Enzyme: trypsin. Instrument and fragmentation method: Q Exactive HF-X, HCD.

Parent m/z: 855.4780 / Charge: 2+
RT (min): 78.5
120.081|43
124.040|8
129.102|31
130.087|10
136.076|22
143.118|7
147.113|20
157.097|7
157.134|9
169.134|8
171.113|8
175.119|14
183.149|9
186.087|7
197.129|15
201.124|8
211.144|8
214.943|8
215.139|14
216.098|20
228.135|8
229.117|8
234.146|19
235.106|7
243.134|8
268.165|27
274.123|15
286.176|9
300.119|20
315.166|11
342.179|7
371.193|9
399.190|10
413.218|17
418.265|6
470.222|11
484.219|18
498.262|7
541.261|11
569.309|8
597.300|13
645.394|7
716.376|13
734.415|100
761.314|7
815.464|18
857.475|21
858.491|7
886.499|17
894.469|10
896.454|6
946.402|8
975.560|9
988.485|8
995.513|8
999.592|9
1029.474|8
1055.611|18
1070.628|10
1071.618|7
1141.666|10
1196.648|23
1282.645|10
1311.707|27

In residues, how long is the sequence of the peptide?
18 residues in total.

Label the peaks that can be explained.
129.102 [y(1)-H2O]; 130.087 [y(1)-NH3]; 143.118 [a(2)]; 147.113 [y(1)]; 171.113 [b(2)]; 201.124 [y(2)-NH3]; 268.165 [b(3)]; 470.222 [b(5)]; 815.464 [y(8)]; 886.499 [y(9)]; 999.592 [y(10)]; 1070.628 [y(11)]; 1141.666 [y(12)]

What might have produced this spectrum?
- AVPSDVAALAGVDLNVAK: confident

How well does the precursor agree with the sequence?
The theoretical value, m/z 855.4753, yields a relative error of +3.2 ppm.

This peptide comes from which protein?
Uncharacterized protein (Esi_0019_0152, D8LHB2), residues 35 to 52.

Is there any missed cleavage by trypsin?
No, none.

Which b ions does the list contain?
b2, b3 and b5.